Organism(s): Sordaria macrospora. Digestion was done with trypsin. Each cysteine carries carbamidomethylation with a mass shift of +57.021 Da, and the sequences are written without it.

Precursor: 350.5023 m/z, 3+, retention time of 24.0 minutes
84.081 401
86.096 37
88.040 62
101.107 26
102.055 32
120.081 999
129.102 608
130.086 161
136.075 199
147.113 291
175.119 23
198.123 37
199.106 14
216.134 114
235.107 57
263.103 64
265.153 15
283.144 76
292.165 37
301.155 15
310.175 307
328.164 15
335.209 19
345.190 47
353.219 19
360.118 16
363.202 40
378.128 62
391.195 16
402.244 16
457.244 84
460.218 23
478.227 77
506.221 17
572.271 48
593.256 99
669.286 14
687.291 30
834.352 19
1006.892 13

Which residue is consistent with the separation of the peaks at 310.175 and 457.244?
The interval measures 147.069 and matches phenylalanine (F), residue mass 147.068.

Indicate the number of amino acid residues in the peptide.
Number of residues: 8.

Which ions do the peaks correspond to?
147.113 (y1), 310.175 (y2), 457.244 (y3), 572.271 (y4), 687.291 (y5), 216.134 (b2), 363.202 (b3), 478.227 (b4), 593.256 (b5), 129.102 (y1-H2O), 130.086 (y1-NH3), 292.165 (y2-H2O), 669.286 (y5-H2O), 198.123 (b2-H2O), 199.106 (b2-NH3), 345.190 (b3-H2O), 460.218 (b4-H2O), 335.209 (a3), 235.107 (internal FN[+0.9840]-CO), 263.103 (internal FN[+0.9840]), 378.128 (internal FN[+0.9840]D), 391.195 (internal KFN[+0.9840]), 506.221 (internal KFN[+0.9840]D), 84.081 (immonium K-NH3), 88.040 (immonium D), 101.107 (immonium K), 120.081 (immonium F), 136.075 (immonium Y)

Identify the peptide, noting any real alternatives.
1. SKFN[+0.9840]DFYK (confident, 99%)

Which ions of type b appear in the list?
b2, b3, b4 and b5.

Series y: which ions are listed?
y1, y2, y3, y4 and y5.

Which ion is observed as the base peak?
m/z 120.081 is immonium F: the immonium ion of phenylalanine.